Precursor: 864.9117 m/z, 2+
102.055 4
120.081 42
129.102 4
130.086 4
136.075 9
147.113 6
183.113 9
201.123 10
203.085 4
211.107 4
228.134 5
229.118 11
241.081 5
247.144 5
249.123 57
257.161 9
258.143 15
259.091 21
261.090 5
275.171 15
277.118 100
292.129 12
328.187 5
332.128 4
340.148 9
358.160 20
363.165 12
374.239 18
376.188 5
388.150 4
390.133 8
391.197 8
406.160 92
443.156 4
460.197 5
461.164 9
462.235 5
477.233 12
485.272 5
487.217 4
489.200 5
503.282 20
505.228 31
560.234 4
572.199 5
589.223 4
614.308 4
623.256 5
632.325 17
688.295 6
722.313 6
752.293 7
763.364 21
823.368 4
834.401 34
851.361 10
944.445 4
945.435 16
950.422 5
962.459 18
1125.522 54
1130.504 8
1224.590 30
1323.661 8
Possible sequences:
1) FEEVVYQAMEEVQK - 0.99
PTMs: none | Chemical formula: C77H117N17O26S | Error: +0.7 ppm | Share of listed intensity explained: 89% | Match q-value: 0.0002 | Order not shown by the fragments: F1-E2
Explained peaks:
102.055	Imm-E
120.081	Imm-F
129.102	y1-H2O
130.086	y1-NH3
136.075	Imm-Y
147.113	y1
201.123	int. EV-CO
203.085	int. AM
211.107	int. EV-H2O
228.134	int. VQ
229.118	int. EV
241.081	int. EE-H2O
249.123	a2
257.161	y2-H2O
258.143	y2-NH3
259.091	int. EE
261.090	int. ME
275.171	y2
277.118	b2
292.129	int. YQ
328.187	int. EVV
332.128	int. AME
340.148	int. EEV-H2O
358.160	int. EEV
363.165	int. YQA
374.239	y3
388.150	b3-H2O
390.133	int. MEE
391.197	int. VYQ
406.160	b3
462.235	int. VYQA
477.233	a4
485.272	y4-H2O
487.217	b4-H2O
489.200	int. MEEV
503.282	y4
505.228	b4
614.308	y5-H2O
632.325	y5
763.364	y6
834.401	y7
944.445	y8-H2O
945.435	y8-NH3
962.459	y8
1125.522	y9
1224.590	y10
1323.661	y11

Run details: Digestion protease: trypsin. Spectra from Orbitrap Fusion Lumos.